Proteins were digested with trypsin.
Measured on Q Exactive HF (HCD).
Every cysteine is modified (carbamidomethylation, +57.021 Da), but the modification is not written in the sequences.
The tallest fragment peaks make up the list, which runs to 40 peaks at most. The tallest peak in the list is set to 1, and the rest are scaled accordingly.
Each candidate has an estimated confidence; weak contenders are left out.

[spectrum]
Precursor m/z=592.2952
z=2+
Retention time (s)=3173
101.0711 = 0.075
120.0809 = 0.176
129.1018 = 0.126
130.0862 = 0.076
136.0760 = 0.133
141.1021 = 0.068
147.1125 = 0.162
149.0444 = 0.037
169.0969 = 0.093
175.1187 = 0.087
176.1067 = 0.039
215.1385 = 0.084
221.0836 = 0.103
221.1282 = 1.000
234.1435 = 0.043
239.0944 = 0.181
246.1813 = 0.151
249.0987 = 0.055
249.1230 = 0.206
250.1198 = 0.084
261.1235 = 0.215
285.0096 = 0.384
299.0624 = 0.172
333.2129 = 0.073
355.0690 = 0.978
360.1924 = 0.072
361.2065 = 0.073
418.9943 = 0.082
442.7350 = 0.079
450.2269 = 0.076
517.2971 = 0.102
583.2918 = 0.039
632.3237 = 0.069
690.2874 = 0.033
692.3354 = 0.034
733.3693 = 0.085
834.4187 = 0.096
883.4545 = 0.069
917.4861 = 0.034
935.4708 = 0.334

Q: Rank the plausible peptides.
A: TFTTTN[Deamidated]GVDVK
Confidence: 0.99

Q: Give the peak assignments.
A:
- imm. F, 120.0809
- y1-H2O, 129.1018
- y1-NH3, 130.0862
- y1, 147.1125
- a2, 221.1282
- y2, 246.1813
- b2, 249.1230
- y3, 361.2065
- y5, 517.2971
- precursor-H2O++, 583.2918
- y6, 632.3237
- y7, 733.3693
- y8, 834.4187
- y9, 935.4708

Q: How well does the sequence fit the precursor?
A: m/z (calc) = 592.2957; error = -0.8 ppm.

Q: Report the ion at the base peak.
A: That's a2 at m/z 221.1282, in other words the first 2 residues (TF), charge 1+, minus CO.

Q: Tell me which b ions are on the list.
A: b2.